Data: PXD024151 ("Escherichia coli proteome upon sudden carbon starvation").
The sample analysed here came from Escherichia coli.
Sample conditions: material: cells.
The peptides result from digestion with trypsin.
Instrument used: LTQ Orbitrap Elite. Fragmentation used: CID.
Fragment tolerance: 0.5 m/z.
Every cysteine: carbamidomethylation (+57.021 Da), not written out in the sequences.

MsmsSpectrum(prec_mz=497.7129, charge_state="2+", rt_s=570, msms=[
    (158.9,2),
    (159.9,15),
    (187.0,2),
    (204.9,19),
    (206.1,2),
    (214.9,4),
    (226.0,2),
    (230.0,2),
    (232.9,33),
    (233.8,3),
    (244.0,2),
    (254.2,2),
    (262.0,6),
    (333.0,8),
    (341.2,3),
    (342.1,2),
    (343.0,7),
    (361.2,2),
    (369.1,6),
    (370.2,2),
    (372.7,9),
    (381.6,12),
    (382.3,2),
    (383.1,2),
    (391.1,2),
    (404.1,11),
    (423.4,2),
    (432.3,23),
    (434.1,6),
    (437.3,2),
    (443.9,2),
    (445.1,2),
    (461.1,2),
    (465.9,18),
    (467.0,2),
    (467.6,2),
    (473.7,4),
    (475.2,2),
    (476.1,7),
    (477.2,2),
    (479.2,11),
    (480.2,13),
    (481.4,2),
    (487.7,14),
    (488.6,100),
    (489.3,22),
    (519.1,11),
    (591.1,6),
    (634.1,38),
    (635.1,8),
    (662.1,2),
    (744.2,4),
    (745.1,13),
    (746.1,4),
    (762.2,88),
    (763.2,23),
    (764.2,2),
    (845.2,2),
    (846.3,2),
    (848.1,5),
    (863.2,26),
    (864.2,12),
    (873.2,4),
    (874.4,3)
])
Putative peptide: MTQDDAADK (99%)
Mods: none
Monoisotopic mass: 993.4073 Da
Matched intensity: 74%
Bonds covered: 8 of 8
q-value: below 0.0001
Protein match: Dipeptide and tripeptide permease A (dtpA, Q8X651)
Taxon: Escherichia coli
Stretches of unproven order: none
Annotation:
262.0  y_2
404.1  y_4
519.1  y_5
634.1  y_6
762.2  y_7
381.6  y_7++
863.2  y_8
432.3  y_8++
232.9  b_2
476.1  b_4
591.1  b_5
662.1  b_6
848.1  b_8
744.2  y_7-H2O
745.1  y_7-NH3
372.7  y_7-H2O++
214.9  b_2-H2O
343.0  b_3-H2O
204.9  a_2
333.0  y_3 or a_3
488.6  parent-H2O++
477.2  b_4 13C
635.1  y_6 13C
746.1  y_7-NH3 13C
763.2  y_7 13C
864.2  y_8 13C